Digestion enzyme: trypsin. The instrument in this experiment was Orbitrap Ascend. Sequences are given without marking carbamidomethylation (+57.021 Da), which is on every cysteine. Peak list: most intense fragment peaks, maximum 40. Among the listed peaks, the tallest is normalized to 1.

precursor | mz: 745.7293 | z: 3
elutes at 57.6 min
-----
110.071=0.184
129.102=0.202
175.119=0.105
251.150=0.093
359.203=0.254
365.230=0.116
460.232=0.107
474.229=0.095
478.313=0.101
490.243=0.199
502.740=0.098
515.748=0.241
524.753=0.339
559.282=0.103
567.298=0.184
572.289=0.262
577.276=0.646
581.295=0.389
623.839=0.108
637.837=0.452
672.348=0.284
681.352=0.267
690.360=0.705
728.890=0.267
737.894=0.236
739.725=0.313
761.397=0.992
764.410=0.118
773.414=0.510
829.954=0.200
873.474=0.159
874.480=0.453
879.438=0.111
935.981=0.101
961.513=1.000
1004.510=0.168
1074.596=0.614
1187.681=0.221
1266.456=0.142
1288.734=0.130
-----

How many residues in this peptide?
20 residues long.

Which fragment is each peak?
y9+: 961.51
y7+: 761.40
y6+: 690.36
y5+: 577.28
y10+: 1074.60
b14++: 773.41
y8+: 874.48
b11++: 637.84
b10++: 581.30
b9++: 524.75
parent-H2O+++: 739.73
y6-H2O+: 672.35
b13-H2O++: 728.89
b12++: 681.35
b10-H2O++: 572.29
y3+: 359.20
b9-H2O++: 515.75
b13++: 737.89
y11+: 1187.68
b15++: 829.95
y4+: 490.24
immonium H: 110.07
y18++: 1004.51
b16++: 873.47
y12+: 1288.73
b14-H2O++: 764.41
b3+: 365.23
y16++: 879.44
y1+: 175.12
b4+: 478.31
y17++: 935.98
b8++: 474.23
internal HI: 251.15

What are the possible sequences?
KVHIN[Deamidated]GCHTLLSLALSMPSR
How sure: 0.95